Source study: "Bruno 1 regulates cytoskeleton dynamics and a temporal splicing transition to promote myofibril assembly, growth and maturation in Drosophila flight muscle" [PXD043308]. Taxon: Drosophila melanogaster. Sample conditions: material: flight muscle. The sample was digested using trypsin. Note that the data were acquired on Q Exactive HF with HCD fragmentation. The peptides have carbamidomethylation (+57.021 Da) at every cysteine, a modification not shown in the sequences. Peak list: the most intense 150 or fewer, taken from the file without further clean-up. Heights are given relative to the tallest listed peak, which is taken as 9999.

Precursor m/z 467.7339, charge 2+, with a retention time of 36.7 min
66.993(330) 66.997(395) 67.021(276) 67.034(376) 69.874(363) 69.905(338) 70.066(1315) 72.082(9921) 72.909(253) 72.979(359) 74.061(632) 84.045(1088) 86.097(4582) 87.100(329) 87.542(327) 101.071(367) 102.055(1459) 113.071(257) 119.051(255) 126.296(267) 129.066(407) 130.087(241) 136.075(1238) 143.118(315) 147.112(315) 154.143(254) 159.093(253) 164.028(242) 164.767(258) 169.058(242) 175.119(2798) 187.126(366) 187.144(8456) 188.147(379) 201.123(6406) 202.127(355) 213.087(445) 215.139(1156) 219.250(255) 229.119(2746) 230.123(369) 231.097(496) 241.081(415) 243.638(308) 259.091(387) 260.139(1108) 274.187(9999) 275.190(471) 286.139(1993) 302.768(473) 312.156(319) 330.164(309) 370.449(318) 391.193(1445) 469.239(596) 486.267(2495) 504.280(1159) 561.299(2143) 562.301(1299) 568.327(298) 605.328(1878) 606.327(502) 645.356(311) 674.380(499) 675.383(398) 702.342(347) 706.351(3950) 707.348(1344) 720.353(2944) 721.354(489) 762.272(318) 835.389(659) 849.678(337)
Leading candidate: VEGYPDVR (very strong, 99%)
Modified residues: none
Elemental formula: C41H63N11O14
Calculated mass: 933.4556 Da
Error: -2.5 ppm
Share of listed intensity explained: 55%
Observed mass: 933.453 Da
Ion assignments: 70.07 = imm. P, 72.08 = imm. V, 84.05 = imm. E-H2O, 102.06 = imm. E, 136.08 = imm. Y, 175.12 = y1, 201.12 = a2, 202.13 = a2 M+1, 213.09 = internal PD, 229.12 = b2, 230.12 = b2 M+1, 243.64 = y4 2+, 274.19 = y2, 275.19 = y2 M+1, 286.14 = b3, 312.16 = internal PDV, 486.27 = y4, 706.35 = y6, 707.35 = y6 M+1, 835.39 = y7